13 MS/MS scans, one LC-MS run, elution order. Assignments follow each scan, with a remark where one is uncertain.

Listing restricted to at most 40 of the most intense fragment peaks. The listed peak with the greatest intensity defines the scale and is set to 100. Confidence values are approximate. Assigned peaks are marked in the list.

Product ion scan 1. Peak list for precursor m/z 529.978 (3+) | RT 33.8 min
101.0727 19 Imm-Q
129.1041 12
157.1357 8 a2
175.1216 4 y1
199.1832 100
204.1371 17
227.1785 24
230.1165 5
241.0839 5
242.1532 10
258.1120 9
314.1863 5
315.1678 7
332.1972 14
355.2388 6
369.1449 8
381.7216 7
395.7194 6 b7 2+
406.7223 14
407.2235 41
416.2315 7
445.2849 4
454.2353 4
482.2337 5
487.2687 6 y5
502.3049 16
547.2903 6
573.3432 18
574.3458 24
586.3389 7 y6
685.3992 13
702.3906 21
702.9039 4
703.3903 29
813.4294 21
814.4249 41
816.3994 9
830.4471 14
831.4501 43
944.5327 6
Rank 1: ALKDQPHIVVGTPGR
Confidence: 90%
Next best: none in contention
Probable second peptide in the scan: LIQEAGLQGK (2+, m/z 528.81): y2 (204.1371), b2 (227.1785), y3 (332.1972), b3 (355.2388), y4 (445.2849), y5 (502.3049), y6 (573.3432), y7 (702.3906), y8 (830.4471)

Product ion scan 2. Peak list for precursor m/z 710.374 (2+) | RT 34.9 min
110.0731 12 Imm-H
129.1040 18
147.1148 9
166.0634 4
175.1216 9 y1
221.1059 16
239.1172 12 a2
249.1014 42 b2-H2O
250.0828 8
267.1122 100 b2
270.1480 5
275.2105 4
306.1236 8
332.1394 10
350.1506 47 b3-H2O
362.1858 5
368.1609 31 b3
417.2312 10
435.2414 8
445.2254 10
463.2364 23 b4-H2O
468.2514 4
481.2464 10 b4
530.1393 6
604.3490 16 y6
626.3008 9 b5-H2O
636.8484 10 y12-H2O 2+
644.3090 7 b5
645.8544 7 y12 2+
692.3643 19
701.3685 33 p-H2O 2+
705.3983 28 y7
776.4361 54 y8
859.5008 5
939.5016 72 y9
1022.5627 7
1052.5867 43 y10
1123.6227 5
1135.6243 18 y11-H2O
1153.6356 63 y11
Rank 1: EHTLYATGTTGLR
Confidence: 99%
Next best: none in contention

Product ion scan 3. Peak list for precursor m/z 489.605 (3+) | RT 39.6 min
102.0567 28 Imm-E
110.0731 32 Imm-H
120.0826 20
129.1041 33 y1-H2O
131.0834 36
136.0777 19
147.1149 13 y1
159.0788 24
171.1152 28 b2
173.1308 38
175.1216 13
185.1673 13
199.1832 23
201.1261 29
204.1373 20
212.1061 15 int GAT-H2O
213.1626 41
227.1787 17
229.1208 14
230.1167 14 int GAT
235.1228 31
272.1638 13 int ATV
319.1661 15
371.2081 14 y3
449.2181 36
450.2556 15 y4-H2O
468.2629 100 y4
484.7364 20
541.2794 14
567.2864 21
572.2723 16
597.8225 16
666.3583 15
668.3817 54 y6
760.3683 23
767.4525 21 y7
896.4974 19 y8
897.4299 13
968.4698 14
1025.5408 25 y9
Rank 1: LGATVEEVSLPHSK
Confidence: 99%
Next best: none in contention

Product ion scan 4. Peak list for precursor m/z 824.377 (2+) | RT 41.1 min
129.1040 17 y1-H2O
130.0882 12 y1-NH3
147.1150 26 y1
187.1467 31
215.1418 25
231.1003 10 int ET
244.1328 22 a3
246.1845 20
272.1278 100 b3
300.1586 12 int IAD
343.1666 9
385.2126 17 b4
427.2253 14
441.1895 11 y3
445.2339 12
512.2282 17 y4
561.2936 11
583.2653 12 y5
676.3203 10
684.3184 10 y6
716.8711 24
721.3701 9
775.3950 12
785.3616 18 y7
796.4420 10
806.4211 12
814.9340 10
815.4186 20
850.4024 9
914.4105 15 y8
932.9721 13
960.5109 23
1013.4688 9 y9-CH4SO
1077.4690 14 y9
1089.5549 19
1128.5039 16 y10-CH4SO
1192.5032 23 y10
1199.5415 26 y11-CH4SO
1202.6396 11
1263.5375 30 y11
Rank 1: DGVIADYETTAAM[+15.9949]M[+15.9949]K
Confidence: 99%
Next best: none in contention

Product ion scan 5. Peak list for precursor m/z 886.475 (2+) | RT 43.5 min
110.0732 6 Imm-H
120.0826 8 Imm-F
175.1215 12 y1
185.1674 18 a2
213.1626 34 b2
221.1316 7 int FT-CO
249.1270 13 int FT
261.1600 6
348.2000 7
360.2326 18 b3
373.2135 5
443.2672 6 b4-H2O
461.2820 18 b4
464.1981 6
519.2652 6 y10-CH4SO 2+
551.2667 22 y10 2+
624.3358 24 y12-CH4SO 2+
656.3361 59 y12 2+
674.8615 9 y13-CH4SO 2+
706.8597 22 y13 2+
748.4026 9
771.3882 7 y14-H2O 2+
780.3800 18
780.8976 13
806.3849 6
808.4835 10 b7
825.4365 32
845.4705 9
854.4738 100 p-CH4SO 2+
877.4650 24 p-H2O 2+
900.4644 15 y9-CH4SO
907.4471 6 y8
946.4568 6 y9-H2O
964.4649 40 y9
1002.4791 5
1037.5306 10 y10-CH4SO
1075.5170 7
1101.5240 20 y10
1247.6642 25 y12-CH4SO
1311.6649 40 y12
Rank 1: LVFTPLHGTGQM[+15.9949]LGER
Confidence: 99%
Next best: none in contention

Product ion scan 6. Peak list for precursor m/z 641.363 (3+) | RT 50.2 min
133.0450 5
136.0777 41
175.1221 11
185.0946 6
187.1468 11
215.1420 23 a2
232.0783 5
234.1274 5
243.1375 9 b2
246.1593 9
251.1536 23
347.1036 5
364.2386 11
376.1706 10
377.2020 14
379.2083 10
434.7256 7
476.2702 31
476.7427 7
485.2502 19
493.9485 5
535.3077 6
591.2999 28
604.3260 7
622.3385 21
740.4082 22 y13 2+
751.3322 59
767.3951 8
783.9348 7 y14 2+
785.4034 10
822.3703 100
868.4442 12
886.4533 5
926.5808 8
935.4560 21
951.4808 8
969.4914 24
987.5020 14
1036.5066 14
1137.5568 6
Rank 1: EILSPGANDVWVIQRPK
Confidence: 60%
Next best: none in contention

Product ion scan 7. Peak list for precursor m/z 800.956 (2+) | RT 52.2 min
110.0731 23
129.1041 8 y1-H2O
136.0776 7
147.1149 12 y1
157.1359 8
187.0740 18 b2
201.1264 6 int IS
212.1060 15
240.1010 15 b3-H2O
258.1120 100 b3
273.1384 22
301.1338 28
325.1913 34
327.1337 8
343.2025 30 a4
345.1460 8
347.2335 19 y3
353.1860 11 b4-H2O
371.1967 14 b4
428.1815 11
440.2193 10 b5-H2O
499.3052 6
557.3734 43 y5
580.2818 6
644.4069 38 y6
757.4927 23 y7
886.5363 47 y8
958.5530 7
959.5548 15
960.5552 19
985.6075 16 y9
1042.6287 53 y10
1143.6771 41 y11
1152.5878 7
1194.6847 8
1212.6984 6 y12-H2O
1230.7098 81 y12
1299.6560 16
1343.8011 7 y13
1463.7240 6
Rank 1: EGAISTGVEISPISIK
Confidence: 99%
Next best: none in contention

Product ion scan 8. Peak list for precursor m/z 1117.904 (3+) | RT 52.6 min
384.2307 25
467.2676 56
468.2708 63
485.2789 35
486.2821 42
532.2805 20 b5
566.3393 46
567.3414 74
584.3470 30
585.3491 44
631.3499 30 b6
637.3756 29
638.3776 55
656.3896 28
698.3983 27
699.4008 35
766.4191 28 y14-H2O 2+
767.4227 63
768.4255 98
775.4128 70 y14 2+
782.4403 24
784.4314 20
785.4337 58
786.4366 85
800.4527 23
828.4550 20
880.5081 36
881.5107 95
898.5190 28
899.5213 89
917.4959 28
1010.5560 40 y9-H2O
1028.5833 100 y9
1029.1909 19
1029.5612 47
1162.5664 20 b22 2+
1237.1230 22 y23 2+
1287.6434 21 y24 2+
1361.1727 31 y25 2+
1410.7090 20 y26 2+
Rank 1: APVTYVFTHDSIAVGEDGPTHEPVEQLSSLR
Confidence: 60%
Next best: none in contention

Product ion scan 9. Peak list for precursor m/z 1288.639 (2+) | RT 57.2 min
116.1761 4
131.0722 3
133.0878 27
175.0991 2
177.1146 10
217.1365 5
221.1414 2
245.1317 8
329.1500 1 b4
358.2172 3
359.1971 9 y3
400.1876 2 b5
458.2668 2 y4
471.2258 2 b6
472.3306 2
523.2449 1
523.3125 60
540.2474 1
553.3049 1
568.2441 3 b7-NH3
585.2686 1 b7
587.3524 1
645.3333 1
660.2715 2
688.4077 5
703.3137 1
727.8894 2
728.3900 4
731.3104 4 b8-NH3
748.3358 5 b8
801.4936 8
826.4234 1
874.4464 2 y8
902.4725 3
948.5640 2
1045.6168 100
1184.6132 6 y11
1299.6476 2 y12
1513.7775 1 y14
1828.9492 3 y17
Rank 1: AGAEAANYPFATIDPNVGMVEVPDK
Confidence: 90%
Next best: none in contention

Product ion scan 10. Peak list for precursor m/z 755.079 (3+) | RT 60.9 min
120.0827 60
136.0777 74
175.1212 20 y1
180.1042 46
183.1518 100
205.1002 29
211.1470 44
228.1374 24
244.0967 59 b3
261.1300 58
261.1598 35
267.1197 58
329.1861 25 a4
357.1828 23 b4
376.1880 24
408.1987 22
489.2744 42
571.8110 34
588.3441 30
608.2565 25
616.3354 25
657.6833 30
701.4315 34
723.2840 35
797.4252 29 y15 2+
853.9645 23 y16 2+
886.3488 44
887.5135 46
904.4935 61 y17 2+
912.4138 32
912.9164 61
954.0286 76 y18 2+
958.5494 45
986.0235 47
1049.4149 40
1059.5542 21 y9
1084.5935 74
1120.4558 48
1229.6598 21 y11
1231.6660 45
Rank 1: GDAIVTIGGLHGIVDEVVEVDR
Confidence: 90%
Next best: none in contention

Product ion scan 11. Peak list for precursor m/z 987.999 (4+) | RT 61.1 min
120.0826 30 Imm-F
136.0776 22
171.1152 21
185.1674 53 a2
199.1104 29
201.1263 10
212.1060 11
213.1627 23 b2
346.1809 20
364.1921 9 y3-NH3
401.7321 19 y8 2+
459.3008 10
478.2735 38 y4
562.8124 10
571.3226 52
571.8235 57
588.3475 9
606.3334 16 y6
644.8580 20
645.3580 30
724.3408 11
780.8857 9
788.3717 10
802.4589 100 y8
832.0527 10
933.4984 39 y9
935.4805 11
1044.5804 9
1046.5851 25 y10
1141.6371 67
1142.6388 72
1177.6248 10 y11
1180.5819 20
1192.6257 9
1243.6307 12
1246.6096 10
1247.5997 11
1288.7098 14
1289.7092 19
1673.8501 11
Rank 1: VLPTPMM[+15.9949]NIINGGSHADNKVDFQEFMIMPVGAPSFK
Confidence: 30%
Next best: VLPTPM[+15.9949]MNIINGGSHADNKVDFQEFMIMPVGAPSFK (prob. 25%)

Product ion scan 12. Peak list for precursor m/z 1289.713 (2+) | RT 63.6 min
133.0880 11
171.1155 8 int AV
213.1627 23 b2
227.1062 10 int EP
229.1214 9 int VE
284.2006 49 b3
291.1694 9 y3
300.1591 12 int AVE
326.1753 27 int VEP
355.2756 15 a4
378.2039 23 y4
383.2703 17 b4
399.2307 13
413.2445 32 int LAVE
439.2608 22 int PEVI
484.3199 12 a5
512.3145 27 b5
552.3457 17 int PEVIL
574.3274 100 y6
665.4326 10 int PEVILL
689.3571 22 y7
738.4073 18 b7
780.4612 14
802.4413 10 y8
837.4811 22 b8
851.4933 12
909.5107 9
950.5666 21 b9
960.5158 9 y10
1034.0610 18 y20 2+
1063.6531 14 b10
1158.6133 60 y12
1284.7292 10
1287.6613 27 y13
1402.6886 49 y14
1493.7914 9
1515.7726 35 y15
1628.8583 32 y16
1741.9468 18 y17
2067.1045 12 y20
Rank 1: VLAVEPEVILLDEPTSALDPVSSGK
Confidence: 99%
Next best: none in contention

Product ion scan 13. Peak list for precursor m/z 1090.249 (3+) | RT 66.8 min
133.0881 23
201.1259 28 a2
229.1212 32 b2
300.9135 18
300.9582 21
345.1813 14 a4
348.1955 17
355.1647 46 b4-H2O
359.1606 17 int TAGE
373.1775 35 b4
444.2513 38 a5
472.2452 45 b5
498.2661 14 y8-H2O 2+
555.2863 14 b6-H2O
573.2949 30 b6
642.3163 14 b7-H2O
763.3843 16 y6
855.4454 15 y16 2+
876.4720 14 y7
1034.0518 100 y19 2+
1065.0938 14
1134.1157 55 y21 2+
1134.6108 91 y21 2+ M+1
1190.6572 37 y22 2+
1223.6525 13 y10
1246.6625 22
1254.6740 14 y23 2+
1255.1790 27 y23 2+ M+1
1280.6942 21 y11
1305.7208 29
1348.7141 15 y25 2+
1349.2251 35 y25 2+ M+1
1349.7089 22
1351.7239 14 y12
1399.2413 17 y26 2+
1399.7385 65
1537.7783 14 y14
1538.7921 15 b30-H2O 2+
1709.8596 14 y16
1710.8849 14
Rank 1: DLSGVTSTQISLPFITAGEAGPLHLEMNLTR
Confidence: 99%
Next best: none in contention

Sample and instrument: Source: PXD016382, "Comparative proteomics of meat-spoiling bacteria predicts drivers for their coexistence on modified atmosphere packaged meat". Conditions of this sample: material: bacterial cells; medium: meat simulation medium; time: exponential growth phase. Digestion was done with trypsin. Acquisition details: instrument Q Exactive HF-X, fragmentation HCD.